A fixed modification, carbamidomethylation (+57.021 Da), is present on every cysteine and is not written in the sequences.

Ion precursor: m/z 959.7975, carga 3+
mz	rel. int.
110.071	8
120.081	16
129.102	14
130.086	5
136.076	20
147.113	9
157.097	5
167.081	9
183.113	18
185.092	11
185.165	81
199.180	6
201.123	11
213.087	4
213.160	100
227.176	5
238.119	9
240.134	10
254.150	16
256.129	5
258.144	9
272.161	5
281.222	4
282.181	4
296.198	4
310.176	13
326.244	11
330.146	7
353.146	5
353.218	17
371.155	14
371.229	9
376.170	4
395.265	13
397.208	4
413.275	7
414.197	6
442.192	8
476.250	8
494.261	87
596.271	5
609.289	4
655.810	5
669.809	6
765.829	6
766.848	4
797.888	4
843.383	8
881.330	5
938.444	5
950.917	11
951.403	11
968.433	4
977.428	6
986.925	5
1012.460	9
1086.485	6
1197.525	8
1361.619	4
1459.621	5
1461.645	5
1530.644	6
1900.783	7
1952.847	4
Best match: VIISAPSADAPMFVVGVNLDAYDPSYK with a calcium ion in place of two protons (+37.947 Da) (unlocalised) 0.40; else something unlisted 0.60
Observed mass: 2876.371 Da
Annotation: 147.11 [y1], 310.18 [y2], 397.21 [y3], 494.26 [y4], 609.29 [y5], 843.38 [y7], 1012.46 [y18^2], 1197.53 [y22^2], 213.16 [b2], 326.24 [b3], 413.28 [b4], 129.10 [y1-H2O], 130.09 [y1-NH3], 476.25 [y4-H2O], 968.43 [y17-NH3^2], 395.27 [b4-H2O], 185.17 [a2], 157.10 [internal VG], 167.08 [internal PS-H2O], 183.11 [internal IS-H2O], 185.09 [internal PS], 199.18 [internal II-CO], 201.12 [internal IS], 213.09 [internal DP], 227.18 [internal II], 238.12 [internal SAP-H2O], 254.15 [internal ISA-H2O], 256.13 [internal SAP], 272.16 [internal ISA], 371.16 [internal PSAD], 376.17 [internal PMF], 442.19 [internal PSADA], 120.08 [Imm-F], 136.08 [Imm-Y]

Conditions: Proteolysis: trypsin. The measurements used Q Exactive Plus as the mass spectrometer and HCD for fragmentation.